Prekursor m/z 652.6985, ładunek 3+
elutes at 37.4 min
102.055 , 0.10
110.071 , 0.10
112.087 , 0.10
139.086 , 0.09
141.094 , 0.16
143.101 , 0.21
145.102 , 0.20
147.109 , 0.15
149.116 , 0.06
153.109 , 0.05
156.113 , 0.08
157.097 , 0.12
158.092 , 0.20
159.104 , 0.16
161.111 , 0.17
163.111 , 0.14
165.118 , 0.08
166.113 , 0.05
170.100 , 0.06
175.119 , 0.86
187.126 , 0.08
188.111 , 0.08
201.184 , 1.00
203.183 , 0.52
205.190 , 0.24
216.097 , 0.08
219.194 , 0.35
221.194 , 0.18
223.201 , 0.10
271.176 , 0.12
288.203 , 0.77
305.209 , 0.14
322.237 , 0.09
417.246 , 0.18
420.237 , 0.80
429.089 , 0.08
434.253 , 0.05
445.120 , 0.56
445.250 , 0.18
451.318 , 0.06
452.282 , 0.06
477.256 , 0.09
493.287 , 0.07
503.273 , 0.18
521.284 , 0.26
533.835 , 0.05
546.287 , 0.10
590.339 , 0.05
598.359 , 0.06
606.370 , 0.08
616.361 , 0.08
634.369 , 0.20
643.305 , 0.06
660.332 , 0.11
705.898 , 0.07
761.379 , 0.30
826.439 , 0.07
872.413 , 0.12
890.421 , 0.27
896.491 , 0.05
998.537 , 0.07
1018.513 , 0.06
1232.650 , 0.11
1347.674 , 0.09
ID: (+304.21)-DTLK(+304.21)ETNEELR
ID confidence: 0.99
Modified residues: an iTRAQ 8-plex tag on the N-terminus and an iTRAQ 8-plex tag on K4
Molecular formula: C69[13C]14H142N22[15N]2O29
Calculated mass: 1955.0785 Da
Precursor mass error: -2.5 ppm
Matched intensity: 47%
Stretches of unproven order: none
Peaks accounted for: y1+ 175.119, b1+ 420.237, y2+ 288.203, y6+ 761.379, y7+ 890.421, b2+ 521.284, b3+ 634.369, y1-NH3+ 158.092, y3+ 417.246, b2-H2O+ 503.273, cleaved tag 305.209, y2-NH3+ 271.176, y7-H2O+ 872.413, y5+ 660.332, imm R-NH3 112.087, imm E 102.055, y4+ 546.287, a3+ 606.370, int(TN) 216.097, b3-H2O+ 616.361, b7++ 705.898, b9-NH3++ 826.439, a2+ 493.287, y5-NH3+ 643.305, b5++ 598.359, b4++ 533.835

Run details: Sample from Rattus rattus. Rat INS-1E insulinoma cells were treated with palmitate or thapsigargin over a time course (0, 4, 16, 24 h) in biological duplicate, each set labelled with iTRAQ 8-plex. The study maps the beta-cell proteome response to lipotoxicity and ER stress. Experimental condition: material: INS-1E insulinoma cells; strain: INS-1E. The digesting enzyme was trypsin. MS instrument: LTQ Orbitrap Velos | fragmentation: HCD.